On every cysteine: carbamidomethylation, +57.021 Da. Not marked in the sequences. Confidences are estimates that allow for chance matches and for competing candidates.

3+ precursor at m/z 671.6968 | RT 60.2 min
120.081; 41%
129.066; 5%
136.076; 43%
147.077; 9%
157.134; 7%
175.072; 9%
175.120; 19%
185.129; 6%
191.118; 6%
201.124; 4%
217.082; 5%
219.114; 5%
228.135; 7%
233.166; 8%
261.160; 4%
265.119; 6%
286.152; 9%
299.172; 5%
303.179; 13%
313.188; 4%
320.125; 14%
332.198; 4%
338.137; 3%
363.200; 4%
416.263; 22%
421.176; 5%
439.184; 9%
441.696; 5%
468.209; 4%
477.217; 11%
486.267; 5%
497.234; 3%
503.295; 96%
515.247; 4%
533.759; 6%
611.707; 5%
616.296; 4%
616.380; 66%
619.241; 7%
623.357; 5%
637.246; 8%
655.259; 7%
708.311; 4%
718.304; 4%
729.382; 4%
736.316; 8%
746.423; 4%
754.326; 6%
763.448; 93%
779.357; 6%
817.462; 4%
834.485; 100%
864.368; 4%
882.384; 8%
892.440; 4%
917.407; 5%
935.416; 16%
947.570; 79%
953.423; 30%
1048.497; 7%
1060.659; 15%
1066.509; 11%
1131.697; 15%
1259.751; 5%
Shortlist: {"SSYTSEVQAILAFLSLQR": "secure, 99%"}
Modified residues: none | Theoretical neutral mass: 2012.0579 Da | From protein: Fermitin family homolog 3 (FERMT3, Q86UX7) | Residues: 464-481 | Protein's organism: Homo sapiens | Neutral mass: 2012.069 Da | Order not fixed by the main ion series: S5-E6
Annotated peaks: y1 +R 175.120, y2 +Q 303.179, y3 +L 416.263, y4 +S 503.295, y5 +L 616.380, y6 +F 763.448, y7 +A 834.485, y8 +L 947.570, y9 +I 1060.659, y10 +A 1131.697, y11 +Q 1259.751, b2 +SS 175.072, b3 +Y 338.137, b4 +T 439.184, b6 +SE 655.259, b7 +V 754.326, b8 +Q 882.384, b9 +A 953.423, b10 +I 1066.509, y2-NH3 286.152, y4-NH3 486.267, y6-NH3 746.423, y7-NH3 817.462, b3-H2O 320.125, b4-H2O 421.176, b6-H2O 637.246, b7-H2O 736.316, b8-H2O 864.368, b9-H2O 935.416, b10-H2O 1048.497, a2 147.077, int(AI-CO) 157.134, int(AI) 185.129, int(AF-CO) 191.118, int(LS) 201.124, int(SE) 217.082, int(AF) 219.114, int(VQ) 228.135, int(FL-CO) 233.166, int(FL) 261.160, int(YT) 265.119, int(VQA) 299.172, int(QAI) 313.188, int(LAF) 332.198, Imm-F 120.081, Imm-Y 136.076

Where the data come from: Species of origin: Homo sapiens. How were the ions fragmented? By HCD.